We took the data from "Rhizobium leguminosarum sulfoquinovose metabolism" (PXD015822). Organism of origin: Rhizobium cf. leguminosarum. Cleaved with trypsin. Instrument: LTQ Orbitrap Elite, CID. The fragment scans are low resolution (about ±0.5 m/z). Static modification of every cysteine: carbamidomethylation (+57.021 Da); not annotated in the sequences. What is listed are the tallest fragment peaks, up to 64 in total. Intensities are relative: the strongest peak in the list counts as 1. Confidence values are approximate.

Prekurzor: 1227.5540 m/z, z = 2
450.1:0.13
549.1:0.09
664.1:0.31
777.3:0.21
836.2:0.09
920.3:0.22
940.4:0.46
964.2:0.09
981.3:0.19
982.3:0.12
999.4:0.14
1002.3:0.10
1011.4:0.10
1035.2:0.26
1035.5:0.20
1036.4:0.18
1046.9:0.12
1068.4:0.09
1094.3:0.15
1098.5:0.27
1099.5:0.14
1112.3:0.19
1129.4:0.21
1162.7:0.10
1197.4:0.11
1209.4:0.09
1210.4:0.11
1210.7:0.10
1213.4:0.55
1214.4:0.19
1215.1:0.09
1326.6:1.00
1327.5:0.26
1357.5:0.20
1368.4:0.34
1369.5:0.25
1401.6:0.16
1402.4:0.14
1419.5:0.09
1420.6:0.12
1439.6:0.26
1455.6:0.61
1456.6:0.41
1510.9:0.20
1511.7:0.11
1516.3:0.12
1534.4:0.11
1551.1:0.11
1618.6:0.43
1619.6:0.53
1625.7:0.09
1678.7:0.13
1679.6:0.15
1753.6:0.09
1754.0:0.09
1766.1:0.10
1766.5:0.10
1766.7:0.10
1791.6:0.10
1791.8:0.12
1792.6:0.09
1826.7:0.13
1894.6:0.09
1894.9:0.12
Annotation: b8 at 836.2, y8 at 920.3, b9-H2O at 981.3, b9 at 999.4, y9 at 1035.2, b10-H2O at 1068.4, y11 at 1368.4, y11 M+1 at 1369.5, b12-H2O at 1401.6, b12 at 1419.5, y12 at 1455.6, y12 M+1 at 1456.6, b13 at 1534.4, y13 at 1618.6, y13 M+1 at 1619.6, b14-H2O at 1679.6
First choice: ATTDATQFYSFWDYQAGAWPK (90%)
Mass error: -1.2 ppm | Explained intensity: 33% | Backbone bonds with an ion: 5 of 20 | Residues whose order the peaks leave open: A1-F8, F11-W12, Y14-K21